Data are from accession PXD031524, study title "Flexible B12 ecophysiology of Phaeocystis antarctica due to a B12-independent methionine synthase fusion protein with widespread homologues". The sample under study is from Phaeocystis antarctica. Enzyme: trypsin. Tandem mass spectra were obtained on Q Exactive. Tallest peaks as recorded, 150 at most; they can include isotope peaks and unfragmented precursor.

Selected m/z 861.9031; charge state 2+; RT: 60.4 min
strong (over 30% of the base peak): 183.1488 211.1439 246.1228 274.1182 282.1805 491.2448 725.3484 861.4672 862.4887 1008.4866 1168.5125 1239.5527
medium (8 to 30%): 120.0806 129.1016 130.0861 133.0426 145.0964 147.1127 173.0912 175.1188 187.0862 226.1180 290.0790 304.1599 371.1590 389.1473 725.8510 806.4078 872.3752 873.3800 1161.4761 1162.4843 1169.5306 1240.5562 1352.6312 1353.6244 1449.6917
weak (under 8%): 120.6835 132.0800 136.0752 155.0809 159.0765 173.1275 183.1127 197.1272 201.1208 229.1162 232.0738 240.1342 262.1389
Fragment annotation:
  147.1127 y1+
  262.1389 y2+
  491.2448 y5+
  1008.4866 y10+
  1168.5125 y11+
  1239.5527 y12+
  1352.6312 y13+
  1449.6917 y14+
  725.3484 y14++
  274.1182 b2+
  129.1016 y1-H2O+
  130.0861 y1-NH3+
  246.1228 a2+
  145.0964 int(TA-CO)
  155.0809 int(TA-H2O)
  159.0765 int(GT)
  173.0912 int(TA)
  183.1488 int(PI-CO)
  211.1439 int(PI)
  232.0738 int(AC[Carbamidomethyl])
  282.1805 int(PIA)
  133.0426 imm(C(cam))
  725.8510 y14++ M+1
  1240.5562 y12+ M+1
  1353.6244 y13+ M+1
First choice: SWPIAC[Carbamidomethyl]SDTTLGTADK (99%)
Elemental formula: C73H115N19O27S; Theoretical neutral mass: 1721.7931 Da; Matched intensity: 67%; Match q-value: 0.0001; Protein match: Pentapeptide repeat-containing protein (PANT1444_LOCUS16608, A0A7S0F3T5); Observed mass: 1721.792 Da